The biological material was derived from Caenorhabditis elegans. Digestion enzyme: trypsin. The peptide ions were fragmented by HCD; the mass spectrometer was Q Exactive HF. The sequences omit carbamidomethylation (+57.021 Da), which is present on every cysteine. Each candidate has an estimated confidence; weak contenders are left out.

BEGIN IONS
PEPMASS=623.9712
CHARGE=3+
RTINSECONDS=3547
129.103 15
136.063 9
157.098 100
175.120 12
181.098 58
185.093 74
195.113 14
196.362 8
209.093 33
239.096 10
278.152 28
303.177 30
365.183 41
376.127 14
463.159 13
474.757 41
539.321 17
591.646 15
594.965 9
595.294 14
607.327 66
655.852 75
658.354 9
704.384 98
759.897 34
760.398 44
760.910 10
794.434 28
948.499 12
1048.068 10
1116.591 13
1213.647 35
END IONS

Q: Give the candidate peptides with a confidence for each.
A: SPPT[Phospho]PPPPAPGPHKEQR, probable, 90% or S[Phospho]PPTPPPPAPGPHKEQR, outside chance, 10%

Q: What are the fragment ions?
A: 157.098: a2 | 175.120: y1 | 185.093: b2 | 195.113: internal-PP | 303.177: y2 | 365.183: b4-H3PO4 | 376.127: internal-PPT[Phospho] | 463.159: b4 | 474.757: y8++ | 594.965: y16+++ | 595.294: y16+++ isotope | 607.327: y11++ | 655.852: y12++ | 704.384: y13++ | 794.434: y6 | 948.499: y8 | 1116.591: y10 | 1213.647: y11